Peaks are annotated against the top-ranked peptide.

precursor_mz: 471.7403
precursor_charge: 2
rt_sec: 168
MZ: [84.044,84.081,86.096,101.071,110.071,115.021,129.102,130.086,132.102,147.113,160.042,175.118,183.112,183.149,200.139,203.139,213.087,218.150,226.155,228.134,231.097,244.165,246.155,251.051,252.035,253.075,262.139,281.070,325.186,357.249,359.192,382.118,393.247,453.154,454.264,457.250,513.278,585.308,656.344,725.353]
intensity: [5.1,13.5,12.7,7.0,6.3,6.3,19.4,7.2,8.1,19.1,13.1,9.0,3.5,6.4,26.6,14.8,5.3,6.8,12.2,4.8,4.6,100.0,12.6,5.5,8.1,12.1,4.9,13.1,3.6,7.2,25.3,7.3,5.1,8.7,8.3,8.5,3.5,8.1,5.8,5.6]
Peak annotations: y1 175.118; y4 457.250; y6 585.308; y7 656.344; immonium Q-NH3 84.044; immonium Q 101.071
Proposed sequence: ASQAGAPQGR 85% or other 15%
Elemental formula: C37H63N15O14
Calculated monoisotopic mass: 941.4679 Da
Precursor error: -2.0 ppm
Intensity explained: 9%
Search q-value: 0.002
Organism: Homo sapiens
Precursor neutral mass: 941.466 Da
Residues the ladder does not order: A1-Q3, G5-A6, P7-G9

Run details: organism=Homo sapiens. The study asks how leader and follower cell subpopulations, isolated from a collectively invading cancer cell population by image-guided selection (SaGA), communicate during cooperative invasion. Conditioned media from the two subpopulations were compared by label-free proteomics to define differences in their secreted proteins. Sample conditions: material: conditioned medium; strain: follower subpopulation. Proteolysis was carried out with trypsin. Fragmentation: HCD; instrument: Thermo Orbitrap Fusion Lumos Tribrid.